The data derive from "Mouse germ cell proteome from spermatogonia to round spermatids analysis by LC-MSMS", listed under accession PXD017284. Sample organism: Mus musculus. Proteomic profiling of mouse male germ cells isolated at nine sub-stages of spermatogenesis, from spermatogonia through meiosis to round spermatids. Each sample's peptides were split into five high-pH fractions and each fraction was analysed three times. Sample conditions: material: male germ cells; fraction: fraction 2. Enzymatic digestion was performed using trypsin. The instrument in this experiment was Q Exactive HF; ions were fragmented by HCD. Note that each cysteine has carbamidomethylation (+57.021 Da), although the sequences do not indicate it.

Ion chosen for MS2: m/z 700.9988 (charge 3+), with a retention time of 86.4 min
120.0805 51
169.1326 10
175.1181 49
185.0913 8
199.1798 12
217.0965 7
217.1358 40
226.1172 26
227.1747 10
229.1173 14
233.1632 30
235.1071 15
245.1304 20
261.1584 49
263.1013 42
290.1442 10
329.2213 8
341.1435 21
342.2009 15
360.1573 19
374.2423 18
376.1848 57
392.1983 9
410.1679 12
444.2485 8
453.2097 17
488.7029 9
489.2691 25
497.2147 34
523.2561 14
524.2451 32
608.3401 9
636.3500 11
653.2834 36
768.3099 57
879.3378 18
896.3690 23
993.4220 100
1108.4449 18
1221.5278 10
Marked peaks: 175.1181 y1 | 290.1442 y2 | 453.2097 y3 | 524.2451 y4 | 653.2834 y5 | 768.3099 y6 | 896.3690 y7 | 993.4220 y8 | 497.2147 y8^2+ | 1108.4449 y9 | 1221.5278 y10 | 263.1013 b2 | 376.1848 b3 | 489.2691 b4 | 879.3378 y7-NH3 | 488.7029 y8-NH3^2+ | 235.1071 a2 | 199.1798 internal LI-CO | 217.1358 internal LM-CO | 226.1172 internal PQ | 227.1747 internal LI | 229.1173 internal DL | 233.1632 internal IF-CO | 245.1304 internal LM | 261.1584 internal IF | 341.1435 internal DPQ | 342.2009 internal DLI | 360.1573 internal MLD | 374.2423 internal LIF | 392.1983 internal FLM | 120.0805 immonium F
Leading candidate: FDLIFLMLDPQDEAYDR - firm
Chemical formula: C96H141N21O30S
Calculated mass: 2099.9874 Da
Precursor error: -6.1 ppm
Explained intensity: 91%
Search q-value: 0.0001
Taxon: Mus musculus